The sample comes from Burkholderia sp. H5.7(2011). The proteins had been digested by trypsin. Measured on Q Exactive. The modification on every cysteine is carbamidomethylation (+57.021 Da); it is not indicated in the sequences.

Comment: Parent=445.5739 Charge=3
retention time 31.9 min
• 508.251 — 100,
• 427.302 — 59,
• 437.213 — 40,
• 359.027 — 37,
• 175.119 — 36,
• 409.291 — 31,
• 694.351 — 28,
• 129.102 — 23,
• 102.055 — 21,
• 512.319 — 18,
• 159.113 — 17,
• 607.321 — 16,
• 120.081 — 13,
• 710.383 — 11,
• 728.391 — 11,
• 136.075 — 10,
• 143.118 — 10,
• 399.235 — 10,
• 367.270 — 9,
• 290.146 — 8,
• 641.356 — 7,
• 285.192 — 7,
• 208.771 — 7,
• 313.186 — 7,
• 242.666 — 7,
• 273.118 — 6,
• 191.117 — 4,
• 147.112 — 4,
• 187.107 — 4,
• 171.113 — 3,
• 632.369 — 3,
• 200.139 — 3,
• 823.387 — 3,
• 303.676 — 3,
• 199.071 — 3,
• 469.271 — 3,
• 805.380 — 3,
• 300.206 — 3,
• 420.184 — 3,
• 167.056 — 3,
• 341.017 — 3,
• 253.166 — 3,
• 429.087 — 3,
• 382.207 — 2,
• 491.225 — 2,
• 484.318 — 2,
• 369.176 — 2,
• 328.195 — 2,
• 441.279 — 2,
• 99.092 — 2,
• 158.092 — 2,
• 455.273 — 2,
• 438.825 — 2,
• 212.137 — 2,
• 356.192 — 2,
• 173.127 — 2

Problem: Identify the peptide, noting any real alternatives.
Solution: AKAAGIESVAFDR (prob. 98%)

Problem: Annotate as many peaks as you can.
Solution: 102.055 = Imm-E | 120.081 = Imm-F | 143.118 = internal GI-CO | 158.092 = y1-NH3 | 159.113 = internal SV-CO | 171.113 = internal GI | 175.119 = y1 | 187.107 = internal SV | 191.117 = b5-H2O²⁺ | 200.139 = b2 | 253.166 = b3-H2O | 273.118 = y2-NH3 | 290.146 = y2 | 313.186 = internal AAGI | 328.195 = internal KAAG | 382.207 = b5-NH3 | 399.235 = b5 | 420.184 = y3-NH3 | 437.213 = y3 | 491.225 = y4-NH3 | 508.251 = y4 | 512.319 = b6 | 607.321 = y5 | 641.356 = b7 | 694.351 = y6 | 710.383 = b8-H2O | 728.391 = b8 | 805.380 = y7-H2O | 823.387 = y7